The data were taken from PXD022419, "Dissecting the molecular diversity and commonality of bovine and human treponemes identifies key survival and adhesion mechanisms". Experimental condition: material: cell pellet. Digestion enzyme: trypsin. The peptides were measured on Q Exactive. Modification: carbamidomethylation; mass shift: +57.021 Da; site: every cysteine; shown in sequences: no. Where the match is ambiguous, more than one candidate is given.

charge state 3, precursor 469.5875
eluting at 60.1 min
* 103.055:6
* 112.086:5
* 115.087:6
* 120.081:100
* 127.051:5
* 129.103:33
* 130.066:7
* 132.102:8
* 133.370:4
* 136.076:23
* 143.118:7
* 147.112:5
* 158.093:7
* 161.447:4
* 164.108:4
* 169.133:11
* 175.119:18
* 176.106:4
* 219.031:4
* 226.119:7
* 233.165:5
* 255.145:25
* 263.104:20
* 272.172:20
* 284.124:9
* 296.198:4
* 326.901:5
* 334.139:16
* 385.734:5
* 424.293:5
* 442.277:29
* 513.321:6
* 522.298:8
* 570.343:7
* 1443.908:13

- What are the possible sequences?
  FDAVFIGSGAGLPR
Conf.: high, 99%
Other possibilities: none

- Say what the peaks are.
  y1+ 175.12, y2+ 272.17, y4+ 442.28, y5+ 513.32, y6+ 570.34, b2+ 263.10, b3+ 334.14, y1-NH3+ 158.09, y2-NH3+ 255.15, immonium R-NH3 112.09, immonium F 120.08

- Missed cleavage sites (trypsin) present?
  The peptide contains none.

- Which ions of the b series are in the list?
  b2 and b3.

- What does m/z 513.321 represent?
  m/z 513.321 = y5+; the last 5 residues (AGLPR), charge 1+.

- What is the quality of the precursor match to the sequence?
  With a calculated m/z of 469.5857, the error comes to +3.7 ppm.